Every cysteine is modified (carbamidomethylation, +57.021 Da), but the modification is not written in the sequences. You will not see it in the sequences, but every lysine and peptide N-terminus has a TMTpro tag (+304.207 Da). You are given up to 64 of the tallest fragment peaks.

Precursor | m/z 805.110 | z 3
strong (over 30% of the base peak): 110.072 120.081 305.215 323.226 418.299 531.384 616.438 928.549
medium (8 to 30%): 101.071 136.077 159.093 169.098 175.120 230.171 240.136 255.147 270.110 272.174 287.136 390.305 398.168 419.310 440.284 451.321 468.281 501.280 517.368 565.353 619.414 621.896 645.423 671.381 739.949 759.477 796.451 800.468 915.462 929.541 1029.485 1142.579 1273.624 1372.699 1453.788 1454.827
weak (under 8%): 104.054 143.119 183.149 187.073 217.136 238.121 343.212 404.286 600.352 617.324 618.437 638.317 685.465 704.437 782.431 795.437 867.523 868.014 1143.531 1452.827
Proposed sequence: LIPGDQIVMINDEAVSAAPR
Probability correct: 99%
Mods: only the fixed ones
Calculated monoisotopic mass: 2412.3007 Da
Share of listed intensity explained: 45%
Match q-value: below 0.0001
Protein: FERM and PDZ domain-containing protein 4 (Frmpd4, A2AFR3)
Species: Mus musculus
Precursor neutral mass: 2412.308 Da
Stretches of unproven order: P3-G4, D5-Q6, D12-E13, S16-A17
Matched peaks: {"immonium Q": 101.071, "immonium M": 104.054, "y1": 175.120, "AAP internal": 240.136, "y2-NH3": 255.147, "PGD internal": 270.110, "y2": 272.174, "cleaved tag": 305.215, "y3": 343.212, "a1": 390.305, "PGDQ internal": 398.168, "b1": 418.299, "y5": 501.280, "b2": 531.384, "y6": 600.352, "y7": 671.381, "b4": 685.465, "y8-H2O": 782.431, "y9": 915.462, "b6": 928.549, "y10": 1029.485, "y11": 1142.579, "y12": 1273.624, "y13": 1372.699}

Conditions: In terms of species, the sample is from Mus musculus. Recorded for this sample: material: medial prefrontal cortex. Digestion: trypsin. Spectra from Orbitrap Fusion Lumos.